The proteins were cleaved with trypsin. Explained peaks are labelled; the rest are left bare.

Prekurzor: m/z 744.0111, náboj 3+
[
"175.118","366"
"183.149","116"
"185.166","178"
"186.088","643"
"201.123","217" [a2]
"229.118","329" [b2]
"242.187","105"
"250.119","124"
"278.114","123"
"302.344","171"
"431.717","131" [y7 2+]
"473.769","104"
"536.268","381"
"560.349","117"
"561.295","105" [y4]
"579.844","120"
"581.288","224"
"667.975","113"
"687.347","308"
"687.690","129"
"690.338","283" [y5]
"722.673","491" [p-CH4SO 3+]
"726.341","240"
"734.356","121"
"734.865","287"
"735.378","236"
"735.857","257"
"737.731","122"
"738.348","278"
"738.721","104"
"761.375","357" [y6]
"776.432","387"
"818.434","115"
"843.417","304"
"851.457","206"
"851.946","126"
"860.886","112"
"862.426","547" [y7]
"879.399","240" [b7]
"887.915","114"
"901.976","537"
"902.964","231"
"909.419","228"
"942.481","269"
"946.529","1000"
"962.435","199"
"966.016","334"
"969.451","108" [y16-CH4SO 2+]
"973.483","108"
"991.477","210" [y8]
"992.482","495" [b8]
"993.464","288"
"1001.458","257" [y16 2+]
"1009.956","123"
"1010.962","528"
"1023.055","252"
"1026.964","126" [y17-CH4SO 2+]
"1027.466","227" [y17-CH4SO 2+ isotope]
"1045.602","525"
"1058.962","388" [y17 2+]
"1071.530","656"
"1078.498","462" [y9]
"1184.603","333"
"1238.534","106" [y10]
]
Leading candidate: IDAFREM[Oxidation]IC[Carbamidomethyl]SETAEEREK, 0.99
PTMs: oxidation on M7 and carbamidomethylation on C9; Calculated monoisotopic mass: 2229.0042 Da; Error: +3.3 ppm; Intensity explained: 30%; Bond coverage: 10 of 17; Observed mass: 2229.011 Da; Stretches of unproven order: A3-M7, E15-K18